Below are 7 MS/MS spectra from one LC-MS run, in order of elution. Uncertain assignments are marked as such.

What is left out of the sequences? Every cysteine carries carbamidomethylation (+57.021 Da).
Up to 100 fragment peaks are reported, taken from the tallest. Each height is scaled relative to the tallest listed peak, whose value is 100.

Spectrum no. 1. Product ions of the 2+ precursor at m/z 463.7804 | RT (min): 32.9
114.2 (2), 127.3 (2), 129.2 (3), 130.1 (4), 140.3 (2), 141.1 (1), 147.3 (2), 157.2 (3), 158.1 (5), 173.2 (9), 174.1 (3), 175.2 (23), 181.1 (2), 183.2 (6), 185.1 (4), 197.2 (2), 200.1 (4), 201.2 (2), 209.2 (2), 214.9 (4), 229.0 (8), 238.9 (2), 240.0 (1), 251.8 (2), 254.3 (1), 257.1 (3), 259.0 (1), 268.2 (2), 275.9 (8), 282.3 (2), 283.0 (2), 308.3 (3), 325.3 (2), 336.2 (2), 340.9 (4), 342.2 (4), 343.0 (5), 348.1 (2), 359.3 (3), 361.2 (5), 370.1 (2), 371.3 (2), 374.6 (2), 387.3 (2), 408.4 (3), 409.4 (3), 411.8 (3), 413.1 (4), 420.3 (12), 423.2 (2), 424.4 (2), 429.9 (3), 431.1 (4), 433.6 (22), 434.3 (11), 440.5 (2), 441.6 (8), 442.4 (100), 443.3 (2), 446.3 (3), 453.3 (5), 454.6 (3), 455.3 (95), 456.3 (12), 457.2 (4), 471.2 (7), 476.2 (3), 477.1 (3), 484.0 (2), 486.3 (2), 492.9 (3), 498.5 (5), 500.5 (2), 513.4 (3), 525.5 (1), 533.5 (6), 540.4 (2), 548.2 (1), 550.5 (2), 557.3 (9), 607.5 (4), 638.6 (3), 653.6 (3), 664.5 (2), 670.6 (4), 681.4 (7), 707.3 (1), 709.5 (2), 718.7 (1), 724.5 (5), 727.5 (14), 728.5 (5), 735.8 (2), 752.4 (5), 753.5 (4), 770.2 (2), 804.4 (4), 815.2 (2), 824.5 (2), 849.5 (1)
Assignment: (+43.01)-RGITPLAR
Probability: 85%
Alternatives: none
PTMs: carbamylation on the N-terminus
Precursor mass error: +0.5 ppm
Fragment annotation: 158.1 [y1-NH3] | 175.2 [y1] | 200.1 [b1] | 257.1 [b2] | 359.3 [y3] | 453.3 [b4-H2O] | 471.2 [b4] | 557.3 [y5] | 681.4 [b6] | 727.5 [y7] | 728.5 [y7 isotope] | 752.4 [b7]

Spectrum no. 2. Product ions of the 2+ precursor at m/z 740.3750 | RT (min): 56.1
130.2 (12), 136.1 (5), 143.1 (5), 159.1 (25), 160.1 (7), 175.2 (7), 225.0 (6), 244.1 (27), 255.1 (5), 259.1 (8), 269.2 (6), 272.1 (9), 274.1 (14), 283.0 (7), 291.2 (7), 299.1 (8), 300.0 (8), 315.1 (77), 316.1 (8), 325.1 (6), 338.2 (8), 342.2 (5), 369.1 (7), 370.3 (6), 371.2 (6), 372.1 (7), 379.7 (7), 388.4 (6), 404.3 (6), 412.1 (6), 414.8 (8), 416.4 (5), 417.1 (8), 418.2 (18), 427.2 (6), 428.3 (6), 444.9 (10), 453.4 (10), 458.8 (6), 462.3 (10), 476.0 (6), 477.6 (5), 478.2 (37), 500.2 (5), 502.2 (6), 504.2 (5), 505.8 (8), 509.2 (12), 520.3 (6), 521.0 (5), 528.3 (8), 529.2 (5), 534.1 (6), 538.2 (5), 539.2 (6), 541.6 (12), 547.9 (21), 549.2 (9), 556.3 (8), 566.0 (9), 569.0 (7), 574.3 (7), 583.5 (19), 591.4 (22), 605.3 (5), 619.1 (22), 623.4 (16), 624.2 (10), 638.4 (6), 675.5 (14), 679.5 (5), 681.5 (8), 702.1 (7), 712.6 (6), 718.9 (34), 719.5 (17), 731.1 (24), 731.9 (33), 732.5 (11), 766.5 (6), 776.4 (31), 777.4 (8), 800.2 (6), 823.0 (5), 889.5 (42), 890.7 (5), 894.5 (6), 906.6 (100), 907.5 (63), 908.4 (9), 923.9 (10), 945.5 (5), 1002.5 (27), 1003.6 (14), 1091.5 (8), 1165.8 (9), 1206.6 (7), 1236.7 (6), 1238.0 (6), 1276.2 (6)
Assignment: (+43.01)-AEAYILTKEEGGR
Probability: 90%
Alternatives: none
PTMs: carbamylation on the N-terminus
Precursor mass error: -0.7 ppm
Fragment annotation: 136.1 [immonium Y] | 175.2 [y1] | 244.1 [b2] | 272.1 [y3-NH3] | 315.1 [b3] | 418.2 [y4] | 478.2 [b4] | 583.5 [y10++] | 591.4 [b5] | 619.1 [y11++] | 675.5 [y6] | 776.4 [y7] | 777.4 [y7 isotope] | 889.5 [y8] | 890.7 [y8 isotope] | 1002.5 [y9] | 1003.6 [y9 isotope] | 1165.8 [y10] | 1236.7 [y11]

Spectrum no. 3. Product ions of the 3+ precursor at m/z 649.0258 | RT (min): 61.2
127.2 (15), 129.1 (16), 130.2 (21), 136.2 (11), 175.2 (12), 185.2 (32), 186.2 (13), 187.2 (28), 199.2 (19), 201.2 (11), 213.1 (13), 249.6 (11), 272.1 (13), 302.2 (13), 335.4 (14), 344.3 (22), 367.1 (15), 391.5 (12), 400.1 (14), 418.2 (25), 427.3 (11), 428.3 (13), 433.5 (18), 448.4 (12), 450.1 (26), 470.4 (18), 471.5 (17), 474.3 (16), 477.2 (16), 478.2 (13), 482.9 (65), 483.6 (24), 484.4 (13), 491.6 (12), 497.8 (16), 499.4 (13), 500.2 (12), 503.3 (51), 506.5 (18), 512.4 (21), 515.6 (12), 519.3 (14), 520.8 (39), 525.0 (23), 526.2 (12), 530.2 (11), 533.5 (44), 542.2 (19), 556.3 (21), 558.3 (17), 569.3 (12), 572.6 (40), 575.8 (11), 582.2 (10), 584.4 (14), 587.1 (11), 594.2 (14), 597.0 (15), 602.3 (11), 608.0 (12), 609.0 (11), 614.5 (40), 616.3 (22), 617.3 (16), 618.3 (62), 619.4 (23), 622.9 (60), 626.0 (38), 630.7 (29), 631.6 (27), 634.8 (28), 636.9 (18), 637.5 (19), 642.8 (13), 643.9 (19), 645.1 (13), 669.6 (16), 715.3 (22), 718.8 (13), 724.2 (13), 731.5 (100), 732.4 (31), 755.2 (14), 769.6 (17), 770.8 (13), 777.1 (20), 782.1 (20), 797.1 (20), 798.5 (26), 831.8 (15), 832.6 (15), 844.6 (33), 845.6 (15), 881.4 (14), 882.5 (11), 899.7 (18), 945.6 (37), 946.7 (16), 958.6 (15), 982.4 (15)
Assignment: VRIEK(+43.01)ETTTIIDGLGEK
Probability: 90%
Alternatives: none
PTMs: carbamylation on K5
Precursor mass error: +1.4 ppm
Fragment annotation: 130.2 [y1-NH3] | 185.2 [b3++] | 335.4 [b5++] | 428.3 [y4-H2O] | 503.3 [y5] | 608.0 [b10++] | 618.3 [y6] | 619.4 [y6 isotope] | 731.5 [y7] | 732.4 [y7 isotope] | 798.5 [b6] | 844.6 [y8] | 945.6 [y9] | 946.7 [y9 isotope]

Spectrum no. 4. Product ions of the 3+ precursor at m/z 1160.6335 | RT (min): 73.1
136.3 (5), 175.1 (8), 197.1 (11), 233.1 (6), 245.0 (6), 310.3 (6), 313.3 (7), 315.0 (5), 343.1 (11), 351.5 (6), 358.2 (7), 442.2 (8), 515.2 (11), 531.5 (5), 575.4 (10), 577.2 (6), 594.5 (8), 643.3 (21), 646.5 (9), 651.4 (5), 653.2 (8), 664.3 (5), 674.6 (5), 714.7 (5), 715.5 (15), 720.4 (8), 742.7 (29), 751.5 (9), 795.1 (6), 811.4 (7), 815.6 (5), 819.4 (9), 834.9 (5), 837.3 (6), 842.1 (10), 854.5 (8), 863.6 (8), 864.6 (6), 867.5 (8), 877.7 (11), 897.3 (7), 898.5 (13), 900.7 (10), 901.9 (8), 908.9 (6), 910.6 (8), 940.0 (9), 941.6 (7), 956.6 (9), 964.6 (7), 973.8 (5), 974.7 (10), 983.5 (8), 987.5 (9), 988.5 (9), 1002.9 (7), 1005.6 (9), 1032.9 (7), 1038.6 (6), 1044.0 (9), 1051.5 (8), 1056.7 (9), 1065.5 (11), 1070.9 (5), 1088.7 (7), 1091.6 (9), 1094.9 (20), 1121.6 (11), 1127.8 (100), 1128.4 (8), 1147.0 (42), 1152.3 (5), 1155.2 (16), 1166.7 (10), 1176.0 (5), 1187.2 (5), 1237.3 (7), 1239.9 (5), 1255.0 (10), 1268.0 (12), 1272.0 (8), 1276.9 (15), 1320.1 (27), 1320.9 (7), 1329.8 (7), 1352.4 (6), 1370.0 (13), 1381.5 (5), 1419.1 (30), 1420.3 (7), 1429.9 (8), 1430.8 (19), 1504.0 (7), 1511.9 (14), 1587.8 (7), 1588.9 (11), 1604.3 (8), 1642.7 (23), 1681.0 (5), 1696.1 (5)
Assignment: VPPYSVVVSGTTPGKPLPDGTPGPGLYCAVIVKR at M+1
Probability: 99%
Alternatives: none
PTMs: only the fixed ones
Taxon: Methylorubrum extorquens
Fragment annotation: 175.1 [y1] | 197.1 [b2] | 515.2 [y4] | 643.3 [b6] | 715.5 [y13++] | 900.7 [y17++] | 1005.6 [y19++] | 1065.5 [b22-NH3++ or b22-H2O++] | 1094.9 [y32+++] | 1121.6 [y9] | 1127.8 [y33+++] | 1147.0 [y22++] | 1320.1 [y26++] | 1419.1 [y28++] | 1429.9 [y13] | 1511.9 [y30++] | 1587.8 [y15] | 1588.9 [b32++]

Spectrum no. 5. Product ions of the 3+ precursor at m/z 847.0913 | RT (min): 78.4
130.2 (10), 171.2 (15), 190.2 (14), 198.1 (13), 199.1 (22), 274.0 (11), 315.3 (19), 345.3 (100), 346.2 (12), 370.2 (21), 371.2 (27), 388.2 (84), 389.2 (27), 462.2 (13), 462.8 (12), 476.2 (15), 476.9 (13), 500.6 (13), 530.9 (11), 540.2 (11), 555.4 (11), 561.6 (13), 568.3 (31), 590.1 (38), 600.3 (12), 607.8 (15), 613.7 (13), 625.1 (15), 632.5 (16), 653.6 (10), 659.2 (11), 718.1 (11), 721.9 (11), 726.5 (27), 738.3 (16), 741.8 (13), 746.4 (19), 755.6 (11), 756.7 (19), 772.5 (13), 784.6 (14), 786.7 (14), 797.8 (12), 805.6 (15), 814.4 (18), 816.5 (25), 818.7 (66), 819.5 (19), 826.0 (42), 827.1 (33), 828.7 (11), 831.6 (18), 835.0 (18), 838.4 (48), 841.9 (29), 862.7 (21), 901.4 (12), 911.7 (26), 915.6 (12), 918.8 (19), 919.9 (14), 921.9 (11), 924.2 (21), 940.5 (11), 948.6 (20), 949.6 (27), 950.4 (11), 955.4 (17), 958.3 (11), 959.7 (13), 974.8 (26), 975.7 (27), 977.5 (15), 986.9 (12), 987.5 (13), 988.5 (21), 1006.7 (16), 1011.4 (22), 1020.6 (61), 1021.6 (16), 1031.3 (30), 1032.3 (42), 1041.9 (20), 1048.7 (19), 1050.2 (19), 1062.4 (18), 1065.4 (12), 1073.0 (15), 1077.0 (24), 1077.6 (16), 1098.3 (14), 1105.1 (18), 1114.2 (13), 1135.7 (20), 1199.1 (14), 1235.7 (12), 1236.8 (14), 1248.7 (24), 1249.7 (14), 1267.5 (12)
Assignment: (+43.01)-TAVVDREHLGGICLNWGCIPTK
Probability: 65%
Alternatives: TAVVDREHLGGICLNWGCIPTK(+43.01) (25%)
Fragment annotation for the leading candidate: 315.3 [b3] | 345.3 [y3] | 561.6 [b10++] | 590.1 [b11++] | 726.5 [b13++] | 814.4 [b7] | 975.7 [y8] | 1041.9 [b18++] | 1098.3 [b19++] | 1248.7 [y10] | 1249.7 [y10 isotope]

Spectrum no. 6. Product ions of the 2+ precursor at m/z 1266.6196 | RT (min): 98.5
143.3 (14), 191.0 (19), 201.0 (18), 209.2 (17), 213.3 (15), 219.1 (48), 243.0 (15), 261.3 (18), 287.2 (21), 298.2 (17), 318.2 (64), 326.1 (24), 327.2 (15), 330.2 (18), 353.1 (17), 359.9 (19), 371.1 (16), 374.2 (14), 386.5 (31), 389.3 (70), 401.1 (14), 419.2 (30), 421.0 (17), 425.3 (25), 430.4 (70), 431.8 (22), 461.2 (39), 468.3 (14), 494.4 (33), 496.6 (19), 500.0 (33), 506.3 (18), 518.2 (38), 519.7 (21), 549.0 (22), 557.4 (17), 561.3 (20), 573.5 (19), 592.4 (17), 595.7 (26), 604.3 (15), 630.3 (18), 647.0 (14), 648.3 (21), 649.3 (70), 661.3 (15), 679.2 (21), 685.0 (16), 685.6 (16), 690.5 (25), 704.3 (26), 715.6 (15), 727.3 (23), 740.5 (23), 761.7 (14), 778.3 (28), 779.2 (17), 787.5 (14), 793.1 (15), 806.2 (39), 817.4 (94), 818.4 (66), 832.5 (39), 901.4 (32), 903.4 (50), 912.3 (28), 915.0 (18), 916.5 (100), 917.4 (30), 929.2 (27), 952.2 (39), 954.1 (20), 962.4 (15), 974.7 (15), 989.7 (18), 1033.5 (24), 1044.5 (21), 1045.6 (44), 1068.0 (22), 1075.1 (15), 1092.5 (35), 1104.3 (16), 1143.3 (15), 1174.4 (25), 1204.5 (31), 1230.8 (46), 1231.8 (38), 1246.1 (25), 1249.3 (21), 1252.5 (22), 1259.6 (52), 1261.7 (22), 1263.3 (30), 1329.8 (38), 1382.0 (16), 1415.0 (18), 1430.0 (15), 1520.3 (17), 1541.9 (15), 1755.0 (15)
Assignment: SMVAEMEPDLVVWQVGTNDALAR at M+1
Probability: 99%
Alternatives: none
PTMs: none
Fragment annotation: 191.0 [a2] | 201.0 [b2-H2O] | 219.1 [b2] | 318.2 [b3] | 371.1 [b4-H2O] | 389.3 [b4] | 430.4 [y4] | 518.2 [b5] | 649.3 [b6] | 778.3 [b7] | 779.2 [b7 isotope] | 817.4 [y8] | 916.5 [y9] | 917.4 [y9 isotope] | 962.4 [a9] | 1044.5 [y10] | 1230.8 [y11] | 1231.8 [y11 isotope] | 1329.8 [y12] | 1541.9 [y14]

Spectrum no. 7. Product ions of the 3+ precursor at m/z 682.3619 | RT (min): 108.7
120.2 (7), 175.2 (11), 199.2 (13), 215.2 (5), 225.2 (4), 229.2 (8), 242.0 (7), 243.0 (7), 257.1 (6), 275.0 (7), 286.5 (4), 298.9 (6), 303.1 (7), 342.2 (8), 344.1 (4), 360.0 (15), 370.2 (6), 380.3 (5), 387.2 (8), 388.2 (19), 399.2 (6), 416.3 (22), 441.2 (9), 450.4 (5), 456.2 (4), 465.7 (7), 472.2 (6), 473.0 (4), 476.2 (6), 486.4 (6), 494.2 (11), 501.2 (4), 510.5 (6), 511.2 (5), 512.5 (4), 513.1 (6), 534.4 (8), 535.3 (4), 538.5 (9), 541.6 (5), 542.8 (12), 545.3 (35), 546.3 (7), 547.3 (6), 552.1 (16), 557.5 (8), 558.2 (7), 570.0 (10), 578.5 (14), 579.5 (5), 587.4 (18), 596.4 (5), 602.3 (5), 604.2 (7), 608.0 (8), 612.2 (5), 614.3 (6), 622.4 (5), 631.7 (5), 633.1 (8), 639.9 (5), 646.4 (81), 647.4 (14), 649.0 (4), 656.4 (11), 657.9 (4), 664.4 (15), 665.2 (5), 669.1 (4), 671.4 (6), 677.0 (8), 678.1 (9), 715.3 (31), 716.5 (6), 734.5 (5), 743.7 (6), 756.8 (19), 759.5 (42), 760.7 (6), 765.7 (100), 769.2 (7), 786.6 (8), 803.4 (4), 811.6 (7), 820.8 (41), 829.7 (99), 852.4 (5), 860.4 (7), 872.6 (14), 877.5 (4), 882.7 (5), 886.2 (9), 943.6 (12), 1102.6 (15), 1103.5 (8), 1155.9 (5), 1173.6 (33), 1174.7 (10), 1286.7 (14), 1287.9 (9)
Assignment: (+27.99)-MDLQTTIRDAILTELQR
Probability: 60%
Alternatives: none
Fragment annotation: 175.2 [y1] | 257.1 [b2-H2O] | 370.2 [b3-H2O] | 388.2 [b3] | 416.3 [y3] | 494.2 [b8++] | 542.8 [b9-H2O++] | 545.3 [y4] | 546.3 [y4 isotope] | 552.1 [b9++] | 578.5 [b10-H2O++] | 587.4 [b10++] | 608.0 [y10++] | 646.4 [y5] | 647.4 [y5 isotope] | 664.4 [y11++] | 715.3 [y12++] | 759.5 [y6] | 760.7 [y6 isotope] | 765.7 [y13++] | 829.7 [y14++] | 872.6 [y7] | 886.2 [y15++] | 943.6 [y8 or y16++] | 1102.6 [b9] | 1103.5 [b9 isotope] | 1173.6 [b10] | 1174.7 [b10 isotope] | 1286.7 [b11]

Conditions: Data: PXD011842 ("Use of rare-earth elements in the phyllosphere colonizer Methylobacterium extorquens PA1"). Source species: Methylorubrum extorquens PA1. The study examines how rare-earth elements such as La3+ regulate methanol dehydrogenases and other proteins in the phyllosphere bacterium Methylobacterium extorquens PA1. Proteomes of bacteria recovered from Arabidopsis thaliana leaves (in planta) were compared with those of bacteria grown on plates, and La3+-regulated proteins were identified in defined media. Cleavage enzyme: trypsin. Measured on Orbitrap Fusion (HCD). Fragment tolerance: 0.5 m/z.